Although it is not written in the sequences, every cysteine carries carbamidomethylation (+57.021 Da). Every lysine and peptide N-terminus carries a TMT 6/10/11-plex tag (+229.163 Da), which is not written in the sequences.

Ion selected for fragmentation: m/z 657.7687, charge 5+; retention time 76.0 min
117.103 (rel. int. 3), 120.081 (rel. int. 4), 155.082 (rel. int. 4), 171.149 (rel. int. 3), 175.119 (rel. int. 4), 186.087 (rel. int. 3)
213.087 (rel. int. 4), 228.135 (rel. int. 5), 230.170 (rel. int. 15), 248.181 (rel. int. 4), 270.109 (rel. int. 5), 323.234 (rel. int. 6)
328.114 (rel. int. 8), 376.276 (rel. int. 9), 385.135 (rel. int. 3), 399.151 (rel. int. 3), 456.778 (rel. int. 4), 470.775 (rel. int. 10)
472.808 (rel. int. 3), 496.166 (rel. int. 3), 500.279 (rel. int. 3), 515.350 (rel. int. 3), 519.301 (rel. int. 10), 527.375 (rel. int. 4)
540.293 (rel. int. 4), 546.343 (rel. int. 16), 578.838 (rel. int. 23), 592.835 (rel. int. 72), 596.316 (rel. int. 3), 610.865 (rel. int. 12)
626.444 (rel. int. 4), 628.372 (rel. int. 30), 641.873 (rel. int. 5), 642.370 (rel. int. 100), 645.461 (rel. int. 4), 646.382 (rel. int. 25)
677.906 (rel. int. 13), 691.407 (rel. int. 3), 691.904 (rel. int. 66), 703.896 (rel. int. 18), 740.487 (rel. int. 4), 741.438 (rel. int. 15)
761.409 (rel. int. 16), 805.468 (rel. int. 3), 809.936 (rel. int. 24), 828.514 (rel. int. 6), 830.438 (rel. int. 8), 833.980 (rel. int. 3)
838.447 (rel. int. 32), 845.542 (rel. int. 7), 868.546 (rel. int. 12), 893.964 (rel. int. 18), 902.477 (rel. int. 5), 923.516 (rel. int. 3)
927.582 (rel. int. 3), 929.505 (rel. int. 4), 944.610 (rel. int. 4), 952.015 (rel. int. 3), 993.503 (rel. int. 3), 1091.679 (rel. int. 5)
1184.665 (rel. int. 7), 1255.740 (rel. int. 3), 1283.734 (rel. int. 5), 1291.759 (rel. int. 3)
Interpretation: EQRPSLPFVVVQGPDDAEFVAELRK - confident, 99%
PTMs: only the fixed ones
Formula: C143[13C]8H240N36[15N]2O43
Monoisotopic mass: 3283.7971 Da
Error: +3.1 ppm
Share of listed intensity explained: 81%
Identified fragments:
120.081: Imm-F
155.082: GP internal
186.087: QG internal
213.087: PD internal
228.135: VQ internal
230.170: tag ion
270.109: GPD internal
323.234: y3²⁺
328.114: PDD internal
376.276: y1
385.135: GPDD internal
399.151: PDDA internal
470.775: b6²⁺
472.808: y6²⁺
515.350: y2-NH3
519.301: b7²⁺
540.293: y12³⁺
546.343: y7²⁺
592.835: b8²⁺
610.865: y8²⁺
642.370: b9²⁺
645.461: y3
646.382: y9²⁺
691.904: b10²⁺
703.896: y10²⁺
741.438: b11²⁺
761.409: y11²⁺
805.468: b12²⁺
809.936: y12²⁺
828.514: y5-NH3
833.980: b13²⁺
838.447: y13²⁺
845.542: y5
893.964: y14-NH3²⁺
902.477: y14²⁺
923.516: b6-NH3
927.582: y6-NH3
944.610: y6
952.015: y15²⁺
1091.679: y7
1184.665: b8
1255.740: a9
1283.734: b9
1291.759: y9
Probably mixed in: IALVNAGIVGM[Oxidation]TVSEVR (3+, m/z 658.72): y1 175.119, b3 527.375, b4 626.444, b5 740.487, b7 868.546, y9 993.503

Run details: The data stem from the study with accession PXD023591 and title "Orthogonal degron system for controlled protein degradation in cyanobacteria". Sample origin: Synechococcus elongatus PCC 7942 = FACHB-805. Experimental condition: strain: PCC 7942; method: TMT labelling, nanoLC-MS/MS Q Exactive HF-X, HCD DDA; mixed conditions: uninduced, 2 h induced, 4 h induced degron system (3 replicates each). The digesting enzyme was trypsin.